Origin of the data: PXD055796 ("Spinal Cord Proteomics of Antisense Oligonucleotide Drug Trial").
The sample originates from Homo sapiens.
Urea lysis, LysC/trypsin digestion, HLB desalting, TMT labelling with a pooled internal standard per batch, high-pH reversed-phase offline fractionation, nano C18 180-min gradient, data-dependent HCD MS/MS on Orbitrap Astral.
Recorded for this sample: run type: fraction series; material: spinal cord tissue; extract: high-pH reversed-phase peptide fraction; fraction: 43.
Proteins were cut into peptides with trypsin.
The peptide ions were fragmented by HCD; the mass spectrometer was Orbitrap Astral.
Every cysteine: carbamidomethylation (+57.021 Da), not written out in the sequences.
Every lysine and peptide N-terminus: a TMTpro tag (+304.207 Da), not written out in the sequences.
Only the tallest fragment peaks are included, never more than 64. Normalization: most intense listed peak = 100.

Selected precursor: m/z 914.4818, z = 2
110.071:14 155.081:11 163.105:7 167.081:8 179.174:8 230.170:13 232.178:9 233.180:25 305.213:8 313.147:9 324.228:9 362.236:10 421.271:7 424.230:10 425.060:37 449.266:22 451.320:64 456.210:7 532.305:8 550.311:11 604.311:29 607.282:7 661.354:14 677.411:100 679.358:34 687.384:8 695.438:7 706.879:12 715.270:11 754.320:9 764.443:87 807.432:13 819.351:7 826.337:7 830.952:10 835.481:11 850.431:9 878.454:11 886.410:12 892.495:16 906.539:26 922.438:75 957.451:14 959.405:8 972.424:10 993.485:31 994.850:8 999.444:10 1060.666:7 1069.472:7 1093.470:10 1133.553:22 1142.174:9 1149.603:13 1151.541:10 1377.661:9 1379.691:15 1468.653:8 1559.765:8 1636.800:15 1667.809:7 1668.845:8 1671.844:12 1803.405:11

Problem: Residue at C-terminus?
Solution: Lysine, written K.

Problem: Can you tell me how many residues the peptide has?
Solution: A total of 12 residues.

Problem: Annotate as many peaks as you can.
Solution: 451.32 (y1+), 677.41 (y3+), 764.44 (y4+), 835.48 (y5+), 1149.60 (y8+), 1379.69 (y10+), 362.24 (b1+), 449.27 (b2+), 550.31 (b3+), 679.36 (b4+), 922.44 (b6+), 993.49 (b7+), 1151.54 (b9+), 1377.66 (b11+), 532.31 (b3-H2O+), 661.35 (b4-H2O+), 1133.55 (b9-H2O+), 421.27 (a2+), 305.21 (whole tag)

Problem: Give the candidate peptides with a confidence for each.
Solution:
  GSTEQDAASPEK - 99%

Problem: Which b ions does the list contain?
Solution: b1, b2, b3, b4, b6, b7, b9 and b11.

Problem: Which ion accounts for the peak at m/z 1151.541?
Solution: Peak at m/z 1151.541, assigned b9+: the first 9 residues (GSTEQDAAS), charge 1+.

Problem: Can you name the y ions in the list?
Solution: y1, y3, y4, y5, y8 and y10.